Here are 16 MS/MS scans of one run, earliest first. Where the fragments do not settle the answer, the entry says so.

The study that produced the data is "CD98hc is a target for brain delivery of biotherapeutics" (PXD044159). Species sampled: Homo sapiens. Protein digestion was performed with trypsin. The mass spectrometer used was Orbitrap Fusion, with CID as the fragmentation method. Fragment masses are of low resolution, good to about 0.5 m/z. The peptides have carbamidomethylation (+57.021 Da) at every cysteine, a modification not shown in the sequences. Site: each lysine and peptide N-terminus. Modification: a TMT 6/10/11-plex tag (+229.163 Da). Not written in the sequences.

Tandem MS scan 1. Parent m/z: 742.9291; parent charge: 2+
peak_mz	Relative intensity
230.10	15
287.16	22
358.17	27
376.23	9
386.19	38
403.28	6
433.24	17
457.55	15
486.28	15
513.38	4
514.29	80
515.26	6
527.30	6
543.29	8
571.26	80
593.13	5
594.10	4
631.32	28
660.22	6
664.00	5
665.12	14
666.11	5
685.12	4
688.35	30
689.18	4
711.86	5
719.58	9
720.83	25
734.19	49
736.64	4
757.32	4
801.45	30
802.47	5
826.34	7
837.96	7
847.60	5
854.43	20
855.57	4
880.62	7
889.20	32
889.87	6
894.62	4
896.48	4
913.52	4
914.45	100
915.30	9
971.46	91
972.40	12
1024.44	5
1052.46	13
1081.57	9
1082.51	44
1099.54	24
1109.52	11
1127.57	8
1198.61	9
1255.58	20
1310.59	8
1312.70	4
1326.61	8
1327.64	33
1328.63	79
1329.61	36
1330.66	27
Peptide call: GAVGGGVRVQEAR
Reliability: 30%
Measured neutral mass: 1483.844 Da
Peaks accounted for:
- 914.45: y8
- 971.46: y9
- 1127.57: y11
- 1198.61: y12
- 287.16: b1
- 358.17: b2
- 514.29: b4
- 571.26: b5
- 1310.59: b12
- 896.48: y8-H2O
- 1109.52: y11-H2O
- 543.29: a5
- 486.28: a4 or y9 2+
- 734.19: precursor-H2O 2+
- 515.26: b4 iso1
- 915.30: y8 iso1
- 972.40: y9 iso1

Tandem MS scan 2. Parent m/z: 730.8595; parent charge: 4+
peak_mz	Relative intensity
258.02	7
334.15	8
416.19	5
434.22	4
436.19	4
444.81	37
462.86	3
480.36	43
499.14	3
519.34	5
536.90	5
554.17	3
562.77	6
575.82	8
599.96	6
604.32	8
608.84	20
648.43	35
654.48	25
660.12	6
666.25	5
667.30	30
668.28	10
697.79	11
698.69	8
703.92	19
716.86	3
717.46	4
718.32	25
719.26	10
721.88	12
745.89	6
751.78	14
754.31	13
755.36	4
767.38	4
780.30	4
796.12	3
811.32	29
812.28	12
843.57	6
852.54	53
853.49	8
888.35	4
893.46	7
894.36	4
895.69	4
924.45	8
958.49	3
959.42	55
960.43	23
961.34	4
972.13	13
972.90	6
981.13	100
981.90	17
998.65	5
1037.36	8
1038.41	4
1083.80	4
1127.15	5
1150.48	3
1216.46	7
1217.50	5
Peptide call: none found
Measured neutral mass: 2919.409 Da

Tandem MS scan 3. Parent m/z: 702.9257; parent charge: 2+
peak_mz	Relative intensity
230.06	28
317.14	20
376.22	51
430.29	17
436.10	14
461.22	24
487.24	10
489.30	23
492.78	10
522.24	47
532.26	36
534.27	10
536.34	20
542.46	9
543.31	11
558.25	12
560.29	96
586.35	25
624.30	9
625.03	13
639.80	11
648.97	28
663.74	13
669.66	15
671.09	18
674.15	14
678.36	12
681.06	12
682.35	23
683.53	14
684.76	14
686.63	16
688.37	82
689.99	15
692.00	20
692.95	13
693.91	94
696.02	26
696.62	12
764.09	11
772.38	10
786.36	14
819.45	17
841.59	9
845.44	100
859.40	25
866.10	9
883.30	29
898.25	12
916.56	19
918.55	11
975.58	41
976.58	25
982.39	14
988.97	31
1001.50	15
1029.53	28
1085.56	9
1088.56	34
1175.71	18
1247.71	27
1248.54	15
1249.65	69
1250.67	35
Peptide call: SLGVDSQIK
Reliability: 80%
Measured neutral mass: 1403.837 Da
Peaks accounted for:
- 376.22: y1
- 489.30: y2
- 819.45: y5
- 918.55: y6
- 975.58: y7
- 1088.56: y8
- 317.14: b1
- 430.29: b2
- 487.24: b3
- 586.35: b4
- 916.56: b7
- 1029.53: b8
- 1001.50: a8
- 693.91: precursor-H2O 2+
- 976.58: y7 iso1

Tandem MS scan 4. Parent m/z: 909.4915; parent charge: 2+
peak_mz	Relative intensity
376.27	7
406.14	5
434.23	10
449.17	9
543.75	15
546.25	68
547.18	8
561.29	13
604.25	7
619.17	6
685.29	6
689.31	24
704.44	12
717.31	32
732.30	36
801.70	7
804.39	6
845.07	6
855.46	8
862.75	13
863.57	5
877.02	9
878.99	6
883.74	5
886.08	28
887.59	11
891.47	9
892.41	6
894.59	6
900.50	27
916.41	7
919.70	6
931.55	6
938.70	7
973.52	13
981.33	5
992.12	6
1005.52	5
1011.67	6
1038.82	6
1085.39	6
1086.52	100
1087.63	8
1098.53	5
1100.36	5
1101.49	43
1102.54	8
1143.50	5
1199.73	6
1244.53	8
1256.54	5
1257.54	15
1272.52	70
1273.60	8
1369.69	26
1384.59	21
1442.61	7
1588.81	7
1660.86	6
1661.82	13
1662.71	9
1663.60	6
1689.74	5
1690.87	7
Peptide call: unassigned
Measured neutral mass: 1816.968 Da

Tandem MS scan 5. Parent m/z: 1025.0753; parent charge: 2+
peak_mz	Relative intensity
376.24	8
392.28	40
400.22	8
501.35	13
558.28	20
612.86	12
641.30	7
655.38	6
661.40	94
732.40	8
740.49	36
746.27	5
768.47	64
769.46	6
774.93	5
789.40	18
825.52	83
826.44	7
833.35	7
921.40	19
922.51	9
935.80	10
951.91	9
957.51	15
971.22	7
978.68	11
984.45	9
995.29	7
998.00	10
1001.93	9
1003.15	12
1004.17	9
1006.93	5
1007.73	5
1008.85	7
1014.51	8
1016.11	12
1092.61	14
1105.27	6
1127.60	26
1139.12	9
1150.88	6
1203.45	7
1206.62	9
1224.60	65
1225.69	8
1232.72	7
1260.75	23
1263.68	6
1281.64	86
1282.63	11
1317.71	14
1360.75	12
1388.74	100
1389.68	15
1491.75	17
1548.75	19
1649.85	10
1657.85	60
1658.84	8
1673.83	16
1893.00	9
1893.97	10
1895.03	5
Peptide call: no peptide assigned
Measured neutral mass: 2048.136 Da

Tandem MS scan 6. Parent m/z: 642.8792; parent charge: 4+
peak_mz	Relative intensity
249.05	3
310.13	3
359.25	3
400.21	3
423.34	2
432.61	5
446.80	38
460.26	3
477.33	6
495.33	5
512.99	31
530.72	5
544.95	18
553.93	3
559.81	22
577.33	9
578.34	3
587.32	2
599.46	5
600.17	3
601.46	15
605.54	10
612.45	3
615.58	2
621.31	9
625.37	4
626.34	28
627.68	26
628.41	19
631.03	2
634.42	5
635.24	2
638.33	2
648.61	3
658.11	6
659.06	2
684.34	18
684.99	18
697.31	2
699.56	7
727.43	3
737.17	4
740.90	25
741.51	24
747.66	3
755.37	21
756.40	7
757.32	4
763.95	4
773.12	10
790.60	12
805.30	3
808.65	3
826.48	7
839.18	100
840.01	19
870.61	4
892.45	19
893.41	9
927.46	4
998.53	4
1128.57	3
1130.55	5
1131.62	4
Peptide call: no confident match
Measured neutral mass: 2567.488 Da

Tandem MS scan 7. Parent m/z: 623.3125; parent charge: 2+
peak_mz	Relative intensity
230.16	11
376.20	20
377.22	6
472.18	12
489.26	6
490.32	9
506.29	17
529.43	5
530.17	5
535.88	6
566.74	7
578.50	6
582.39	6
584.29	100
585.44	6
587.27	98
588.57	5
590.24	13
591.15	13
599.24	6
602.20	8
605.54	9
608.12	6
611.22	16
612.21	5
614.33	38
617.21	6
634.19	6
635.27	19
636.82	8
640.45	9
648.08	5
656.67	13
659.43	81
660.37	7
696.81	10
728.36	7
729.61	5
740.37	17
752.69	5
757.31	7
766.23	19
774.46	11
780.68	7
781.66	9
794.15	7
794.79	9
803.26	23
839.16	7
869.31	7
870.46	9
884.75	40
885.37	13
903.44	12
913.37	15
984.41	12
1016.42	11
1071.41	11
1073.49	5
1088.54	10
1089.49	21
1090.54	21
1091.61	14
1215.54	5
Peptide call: FEEMFASR
Reliability: 90%
Intensity explained: 21%
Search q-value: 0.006
Measured neutral mass: 1244.610 Da
Peaks accounted for:
- 611.22: y5
- 740.37: y6
- 869.31: y7
- 377.22: b1
- 506.29: b2
- 635.27: b3
- 766.23: b4
- 913.37: b5
- 984.41: b6
- 1071.41: b7
- 617.21: b3-H2O
- 885.37: a5
- 614.33: precursor-H2O 2+
- 612.21: y5 iso1

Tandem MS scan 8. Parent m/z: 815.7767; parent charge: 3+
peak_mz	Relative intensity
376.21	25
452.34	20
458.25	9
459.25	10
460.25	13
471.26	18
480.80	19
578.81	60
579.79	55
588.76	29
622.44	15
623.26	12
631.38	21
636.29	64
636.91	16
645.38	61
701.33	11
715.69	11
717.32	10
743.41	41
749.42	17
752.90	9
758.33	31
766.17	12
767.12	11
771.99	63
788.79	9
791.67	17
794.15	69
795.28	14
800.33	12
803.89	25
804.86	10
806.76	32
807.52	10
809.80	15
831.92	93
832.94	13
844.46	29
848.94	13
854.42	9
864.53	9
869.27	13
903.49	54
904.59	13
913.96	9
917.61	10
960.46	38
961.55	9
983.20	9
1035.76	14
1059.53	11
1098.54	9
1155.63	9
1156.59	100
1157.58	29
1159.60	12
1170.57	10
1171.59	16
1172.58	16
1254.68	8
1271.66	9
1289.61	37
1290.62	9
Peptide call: YEVHPYGTLPVGPGPEFK
Reliability: 99%
Intensity explained: 54%
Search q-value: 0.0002
Measured neutral mass: 2444.308 Da
Peaks accounted for:
- 376.21: y1
- 749.42: y4
- 903.49: y6
- 452.34: y6 2+
- 960.46: y7
- 480.80: y7 2+
- 1059.53: y8
- 1156.59: y9
- 578.81: y9 2+
- 844.46: y14 2+
- 758.33: b4
- 588.76: b8 2+
- 1289.61: b9
- 645.38: b9 2+
- 743.41: b11 2+
- 771.99: b12 2+
- 848.94: b14 2+
- 1035.76: b17 2+
- 636.29: b9-H2O 2+ or y16-H2O 3+
- 809.80: precursor-H2O 3+
- 904.59: y6 iso1
- 961.55: y7 iso1
- 1157.58: y9 iso1
- 1290.62: b9 iso1

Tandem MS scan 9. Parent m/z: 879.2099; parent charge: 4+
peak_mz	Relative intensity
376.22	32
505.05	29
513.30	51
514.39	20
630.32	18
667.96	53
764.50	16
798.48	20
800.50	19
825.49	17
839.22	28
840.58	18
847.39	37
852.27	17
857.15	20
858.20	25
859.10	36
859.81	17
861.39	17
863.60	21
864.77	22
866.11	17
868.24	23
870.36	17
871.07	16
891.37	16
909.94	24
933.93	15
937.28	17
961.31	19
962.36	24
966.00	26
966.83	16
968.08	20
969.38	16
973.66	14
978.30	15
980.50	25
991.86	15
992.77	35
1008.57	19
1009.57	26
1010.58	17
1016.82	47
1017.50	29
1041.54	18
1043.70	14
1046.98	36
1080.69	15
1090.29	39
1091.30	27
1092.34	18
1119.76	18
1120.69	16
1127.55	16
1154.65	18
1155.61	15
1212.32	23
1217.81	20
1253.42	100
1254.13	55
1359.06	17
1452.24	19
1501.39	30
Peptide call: no peptide assigned
Measured neutral mass: 3512.810 Da

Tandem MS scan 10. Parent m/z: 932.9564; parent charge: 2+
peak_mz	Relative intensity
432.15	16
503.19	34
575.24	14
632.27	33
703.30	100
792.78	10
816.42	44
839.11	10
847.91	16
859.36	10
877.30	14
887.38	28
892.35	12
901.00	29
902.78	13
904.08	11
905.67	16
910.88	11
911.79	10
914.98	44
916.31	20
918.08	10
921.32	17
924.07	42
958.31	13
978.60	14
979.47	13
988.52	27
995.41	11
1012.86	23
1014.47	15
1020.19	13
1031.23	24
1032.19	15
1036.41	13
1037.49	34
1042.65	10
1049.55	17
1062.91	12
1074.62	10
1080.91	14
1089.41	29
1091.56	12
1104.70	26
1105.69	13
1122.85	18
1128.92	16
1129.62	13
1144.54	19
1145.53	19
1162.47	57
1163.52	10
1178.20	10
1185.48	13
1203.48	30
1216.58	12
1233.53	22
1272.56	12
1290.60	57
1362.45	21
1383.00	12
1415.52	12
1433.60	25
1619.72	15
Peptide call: no confident match
Measured neutral mass: 1863.898 Da

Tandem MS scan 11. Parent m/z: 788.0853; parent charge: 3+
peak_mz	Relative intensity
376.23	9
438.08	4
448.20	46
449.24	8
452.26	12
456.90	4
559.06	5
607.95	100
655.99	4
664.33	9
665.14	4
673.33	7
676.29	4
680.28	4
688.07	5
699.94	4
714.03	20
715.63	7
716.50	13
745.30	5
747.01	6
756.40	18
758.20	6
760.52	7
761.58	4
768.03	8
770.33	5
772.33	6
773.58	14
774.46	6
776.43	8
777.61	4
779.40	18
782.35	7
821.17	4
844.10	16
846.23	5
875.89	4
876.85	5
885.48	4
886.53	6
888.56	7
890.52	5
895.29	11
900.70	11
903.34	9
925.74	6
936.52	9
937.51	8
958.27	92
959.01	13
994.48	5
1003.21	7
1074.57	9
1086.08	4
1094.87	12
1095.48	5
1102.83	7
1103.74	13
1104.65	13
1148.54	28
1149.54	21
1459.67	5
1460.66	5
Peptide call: unknown
Measured neutral mass: 2361.234 Da

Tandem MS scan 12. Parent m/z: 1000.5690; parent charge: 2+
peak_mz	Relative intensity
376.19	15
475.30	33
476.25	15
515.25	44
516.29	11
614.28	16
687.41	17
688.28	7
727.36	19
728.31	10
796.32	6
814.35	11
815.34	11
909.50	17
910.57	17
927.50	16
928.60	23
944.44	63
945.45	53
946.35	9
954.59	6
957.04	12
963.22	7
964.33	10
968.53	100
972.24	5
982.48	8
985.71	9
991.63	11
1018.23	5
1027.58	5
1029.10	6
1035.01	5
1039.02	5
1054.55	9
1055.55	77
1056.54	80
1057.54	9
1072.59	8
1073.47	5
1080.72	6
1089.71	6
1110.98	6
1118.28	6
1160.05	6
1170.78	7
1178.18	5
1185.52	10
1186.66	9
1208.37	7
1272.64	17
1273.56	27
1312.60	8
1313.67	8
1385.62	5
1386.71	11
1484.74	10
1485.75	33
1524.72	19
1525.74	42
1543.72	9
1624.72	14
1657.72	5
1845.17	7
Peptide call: no reliable match
Measured neutral mass: 1999.123 Da

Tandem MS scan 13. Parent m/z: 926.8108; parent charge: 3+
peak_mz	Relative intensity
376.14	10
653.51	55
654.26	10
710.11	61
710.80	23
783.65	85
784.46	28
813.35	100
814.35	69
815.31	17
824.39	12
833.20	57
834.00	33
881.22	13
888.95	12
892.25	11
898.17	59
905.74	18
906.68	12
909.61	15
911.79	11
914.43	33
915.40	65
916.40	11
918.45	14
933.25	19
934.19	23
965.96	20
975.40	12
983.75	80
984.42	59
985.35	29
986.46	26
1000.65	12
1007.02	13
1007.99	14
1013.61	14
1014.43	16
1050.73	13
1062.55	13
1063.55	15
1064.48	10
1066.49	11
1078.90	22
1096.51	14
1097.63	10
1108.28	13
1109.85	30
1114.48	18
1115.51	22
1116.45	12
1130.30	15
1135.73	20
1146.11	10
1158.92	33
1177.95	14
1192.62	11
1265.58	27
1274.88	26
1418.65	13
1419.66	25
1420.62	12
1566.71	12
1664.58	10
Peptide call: VQCFGLEQGGLFVEATPQQDIGR
Reliability: 90%
Intensity explained: 36%
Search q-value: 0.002
Measured neutral mass: 2777.411 Da
Peaks accounted for:
- 813.35: y7
- 914.43: y8
- 1114.48: y10
- 1007.99: y19 2+
- 1063.55: b7
- 653.51: b10 2+
- 1418.65: b11
- 710.11: b11 2+
- 783.65: b12 2+
- 1664.58: b13
- 833.20: b13 2+
- 933.25: b15 2+
- 983.75: b16 2+
- 1096.51: y10-H2O or b18 2+
- 1064.48: b7 iso1

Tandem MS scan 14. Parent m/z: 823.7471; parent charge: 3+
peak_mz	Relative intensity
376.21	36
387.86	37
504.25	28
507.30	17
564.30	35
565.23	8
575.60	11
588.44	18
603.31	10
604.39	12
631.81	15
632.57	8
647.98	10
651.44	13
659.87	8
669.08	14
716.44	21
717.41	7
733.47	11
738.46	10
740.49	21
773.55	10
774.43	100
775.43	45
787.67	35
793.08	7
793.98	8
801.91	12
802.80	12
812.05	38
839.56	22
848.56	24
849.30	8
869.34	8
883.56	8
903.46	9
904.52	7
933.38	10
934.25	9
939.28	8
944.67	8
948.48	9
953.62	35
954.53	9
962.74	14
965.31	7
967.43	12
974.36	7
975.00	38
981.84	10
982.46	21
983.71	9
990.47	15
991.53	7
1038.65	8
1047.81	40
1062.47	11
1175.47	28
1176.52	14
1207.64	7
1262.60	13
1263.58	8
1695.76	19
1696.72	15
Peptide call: MELLGCELSGCSEPLGMK
Reliability: 99%
Intensity explained: 64%
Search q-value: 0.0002
Measured neutral mass: 2468.219 Da
Peaks accounted for:
- 376.21: y1
- 507.30: y2
- 564.30: y3
- 774.43: y5
- 387.86: y5 2+
- 903.46: y6
- 990.47: y7
- 1207.64: y9
- 604.39: y9 2+
- 647.98: y10 2+
- 849.30: y13 2+
- 603.31: b3
- 716.44: b4
- 773.55: b5
- 933.38: b6
- 1062.47: b7
- 1175.47: b8
- 588.44: b8 2+
- 1262.60: b9
- 631.81: b9 2+
- 740.49: b11 2+
- 1695.76: b13
- 848.56: b13 2+
- 953.62: b15 2+
- 1047.81: b17 2+
- 651.44: b10-H2O 2+
- 839.56: b13-H2O 2+
- 944.67: b15-H2O 2+
- 1038.65: b17-H2O 2+
- 565.23: y3 iso1
- 717.41: b4 iso1
- 775.43: y5 iso1
- 991.53: y7 iso1
- 1176.52: b8 iso1
- 1263.58: b9 iso1

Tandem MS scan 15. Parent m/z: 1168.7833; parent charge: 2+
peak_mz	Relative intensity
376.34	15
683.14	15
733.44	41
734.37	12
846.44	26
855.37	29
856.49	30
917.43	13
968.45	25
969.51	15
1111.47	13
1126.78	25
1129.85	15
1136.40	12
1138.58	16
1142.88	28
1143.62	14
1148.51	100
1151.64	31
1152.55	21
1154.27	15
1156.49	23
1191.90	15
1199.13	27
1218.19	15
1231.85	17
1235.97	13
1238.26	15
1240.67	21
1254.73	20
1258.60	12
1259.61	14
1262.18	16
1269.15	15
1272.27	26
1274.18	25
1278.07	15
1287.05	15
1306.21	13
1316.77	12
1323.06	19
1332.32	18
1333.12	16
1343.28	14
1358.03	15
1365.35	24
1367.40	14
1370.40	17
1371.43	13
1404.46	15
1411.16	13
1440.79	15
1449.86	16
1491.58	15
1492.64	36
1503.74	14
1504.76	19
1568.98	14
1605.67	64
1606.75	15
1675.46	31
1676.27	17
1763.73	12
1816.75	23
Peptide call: none found
Measured neutral mass: 2335.552 Da

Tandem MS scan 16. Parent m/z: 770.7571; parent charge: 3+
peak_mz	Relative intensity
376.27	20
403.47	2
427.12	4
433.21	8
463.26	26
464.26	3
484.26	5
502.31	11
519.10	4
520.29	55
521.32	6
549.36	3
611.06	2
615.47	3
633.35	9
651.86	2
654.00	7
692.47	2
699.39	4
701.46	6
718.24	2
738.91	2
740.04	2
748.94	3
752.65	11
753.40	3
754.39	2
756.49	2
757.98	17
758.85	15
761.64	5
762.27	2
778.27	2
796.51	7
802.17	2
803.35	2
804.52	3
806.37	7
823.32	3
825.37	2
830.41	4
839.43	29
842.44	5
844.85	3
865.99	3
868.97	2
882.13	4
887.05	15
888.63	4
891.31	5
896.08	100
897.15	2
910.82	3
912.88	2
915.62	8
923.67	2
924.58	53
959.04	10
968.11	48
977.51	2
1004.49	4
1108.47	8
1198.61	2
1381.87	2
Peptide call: unidentified
Measured neutral mass: 2309.249 Da